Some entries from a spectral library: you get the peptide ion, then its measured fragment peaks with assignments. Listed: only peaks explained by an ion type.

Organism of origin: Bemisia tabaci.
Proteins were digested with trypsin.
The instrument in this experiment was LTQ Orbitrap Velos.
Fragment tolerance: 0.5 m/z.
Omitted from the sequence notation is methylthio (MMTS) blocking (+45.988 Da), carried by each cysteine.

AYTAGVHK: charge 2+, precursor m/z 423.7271
[136.0,727] [Imm-Y], [147.0,334] [y1+], [207.1,1962] [a2+], [235.1,854] [b2+], [415.1,10000] [parent-H2O++], [440.4,885] [y4+], [441.4,149] [y4+ iso1], [511.3,1165] [y5+]
[512.3,332] [y5+ iso1], [594.3,246] [y6-H2O+], [612.3,5410] [y6+], [613.3,1088] [y6+ iso1], [700.3,621] [b7+], [701.3,203] [b7+ iso1]
Confidence: 99%

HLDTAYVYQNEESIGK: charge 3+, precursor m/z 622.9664
[204.1,1203] [y2+], [453.0,1160] [y8++], [482.4,2981] [b8++], [533.2,1581] [y5+], [534.4,5811] [y9++], [546.1,692] [b9++], [584.0,1099] [y10++], [603.4,1886] [b10++]
[662.3,1556] [y6+], [668.0,2788] [b11++], [701.3,5371] [b6+], [702.3,1906] [b6+ iso1], [732.5,1842] [b12++], [776.3,6582] [y7+], [777.4,1667] [y7+ iso1], [800.3,10000] [b7+]
[801.4,3958] [b7+ iso1], [823.6,7412] [b14-H2O++], [832.6,4939] [b14++], [861.1,1482] [b15++], [887.3,919] [y8-NH3+], [904.3,3340] [y8+], [905.3,1102] [y8+ iso1], [963.3,1064] [b8+]
[1067.4,1992] [y9+], [1068.3,896] [y9+ iso1]
Confidence: 99%

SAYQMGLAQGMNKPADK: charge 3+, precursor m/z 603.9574
[322.3,387] [b3+], [450.4,212] [b4+], [530.4,791] [y10++], [545.7,974] [y15-H2O+++ or y15-NH3+++], [551.4,8291] [y15+++], [581.3,529] [b5+], [615.4,3381] [y12++], [680.9,5298] [y13++]
[745.0,4773] [y14++], [826.5,10000] [y15++]
Confidence: 99%

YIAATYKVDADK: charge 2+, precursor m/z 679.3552
[249.2,2854] [a2+], [277.2,993] [b2+], [448.3,958] [y4+], [470.4,1245] [y8++], [502.3,607] [b5-H2O+], [505.6,1648] [y9++], [541.4,10000] [y10++], [547.3,1969] [y5+]
[657.2,1987] [y6-H2O+], [670.2,5767] [parent-H2O++], [838.4,3455] [y7+], [839.4,606] [y7+ iso1], [910.3,1161] [b8+], [939.4,3584] [y8+], [940.4,1941] [y8+ iso1], [1010.4,2664] [y9+]
[1011.3,1124] [y9+ iso1], [1025.4,2269] [b9+], [1026.5,1597] [b9+ iso1], [1081.3,8086] [y10+], [1082.4,4983] [y10+ iso1], [1096.4,574] [b10+], [1211.4,1781] [b11+], [1212.5,1226] [b11+ iso1]
Confidence: 99%

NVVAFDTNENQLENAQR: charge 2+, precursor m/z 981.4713
[488.3,8618] [y4+], [531.2,2343] [b5+], [617.2,10000] [y5+], [729.4,2345] [b7-H2O+], [730.4,9395] [y6+], [731.4,2224] [y6+ iso1], [747.3,1858] [b7+], [825.5,3818] [y14++]
[858.4,4126] [y7+], [859.4,1665] [y7+ iso1], [875.0,9858] [y15++], [990.3,1672] [b9+], [1101.3,4907] [y9+], [1102.4,1524] [y9+ iso1], [1198.4,1589] [y10-NH3+], [1215.4,6875] [y10+]
[1216.5,3053] [y10+ iso1], [1232.4,5336] [b11+], [1233.3,2851] [b11+ iso1], [1299.4,1867] [y11-NH3+], [1316.4,5889] [y11+], [1317.4,3273] [y11+ iso1], [1328.5,2244] [b12-NH3+], [1329.5,1492] [b12-NH3+ iso1]
[1345.4,4500] [b12+], [1346.5,3624] [b12+ iso1], [1431.4,7117] [y12+], [1432.4,4388] [y12+ iso1], [1457.5,4025] [b13-NH3+], [1474.4,5713] [b13+], [1475.5,3846] [b13+ iso1], [1578.6,4324] [y13+]
[1579.5,3732] [y13+ iso1], [1588.5,2709] [b14+], [1632.5,2082] [y14-NH3+], [1633.5,1478] [y14-NH3+ iso1], [1642.5,4395] [b15-NH3+], [1649.5,3624] [y14+], [1650.5,3282] [y14+ iso1], [1659.5,2427] [b15+]
[1660.6,1901] [b15+ iso1], [1787.7,2429] [b16+], [1788.5,2089] [b16+ iso1]
Confidence: 99%